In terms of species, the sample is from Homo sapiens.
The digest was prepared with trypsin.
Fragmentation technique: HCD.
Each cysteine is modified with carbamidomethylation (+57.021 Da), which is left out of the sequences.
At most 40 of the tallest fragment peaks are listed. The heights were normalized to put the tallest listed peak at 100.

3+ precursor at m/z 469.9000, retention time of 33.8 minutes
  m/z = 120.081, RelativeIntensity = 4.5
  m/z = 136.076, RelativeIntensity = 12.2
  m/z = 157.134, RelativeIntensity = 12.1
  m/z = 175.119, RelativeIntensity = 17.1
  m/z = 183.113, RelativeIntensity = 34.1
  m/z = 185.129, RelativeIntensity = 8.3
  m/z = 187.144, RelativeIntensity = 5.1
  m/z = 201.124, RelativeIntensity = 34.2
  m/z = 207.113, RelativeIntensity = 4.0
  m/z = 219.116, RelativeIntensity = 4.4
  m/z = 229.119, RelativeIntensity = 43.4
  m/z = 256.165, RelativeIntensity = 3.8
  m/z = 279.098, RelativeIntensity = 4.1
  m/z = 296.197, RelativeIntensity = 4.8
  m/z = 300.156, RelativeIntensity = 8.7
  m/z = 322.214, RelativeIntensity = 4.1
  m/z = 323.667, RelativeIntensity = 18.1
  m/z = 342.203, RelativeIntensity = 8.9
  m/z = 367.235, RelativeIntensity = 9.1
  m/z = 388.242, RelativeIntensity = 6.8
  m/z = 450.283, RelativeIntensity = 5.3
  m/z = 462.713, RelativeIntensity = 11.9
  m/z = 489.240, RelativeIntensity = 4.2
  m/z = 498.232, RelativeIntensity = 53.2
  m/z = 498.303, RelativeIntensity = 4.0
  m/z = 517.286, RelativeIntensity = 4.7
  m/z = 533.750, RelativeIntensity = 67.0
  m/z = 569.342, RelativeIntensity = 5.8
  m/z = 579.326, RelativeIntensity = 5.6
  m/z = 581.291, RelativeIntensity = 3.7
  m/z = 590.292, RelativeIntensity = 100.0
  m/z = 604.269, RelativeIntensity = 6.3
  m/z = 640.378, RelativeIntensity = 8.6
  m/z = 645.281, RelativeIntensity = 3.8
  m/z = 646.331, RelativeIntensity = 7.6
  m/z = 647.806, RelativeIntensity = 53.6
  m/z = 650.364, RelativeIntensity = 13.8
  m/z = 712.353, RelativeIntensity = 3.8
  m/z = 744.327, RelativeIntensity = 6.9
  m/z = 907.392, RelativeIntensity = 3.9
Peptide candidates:
1. LDLAAYDQ(deam)EGRR: 99%
Modified residues: deamidation on Q8 | Molecular formula: C59H94N18O22 | Error: -0.6 ppm | Protein match: Nuclear pore membrane glycoprotein 210 (NUP210, Q8TEM1) | Species: Homo sapiens
Marked peaks: 136.076: imm(Y), 157.134: internal-LA-CO, 175.119: y1, 185.129: internal-LA, 201.124: a2, 229.119: b2, 256.165: internal-LAA, 279.098: internal-YD, 300.156: internal-DLA, 323.667: y5++, 342.203: b3, 388.242: y3, 462.713: y7++, 498.232: y8++, 517.286: y4, 533.750: y9++, 581.291: y10-H2O++, 590.292: y10++, 646.331: y5, 647.806: y11++, 744.327: y6-NH3, 907.392: y7-NH3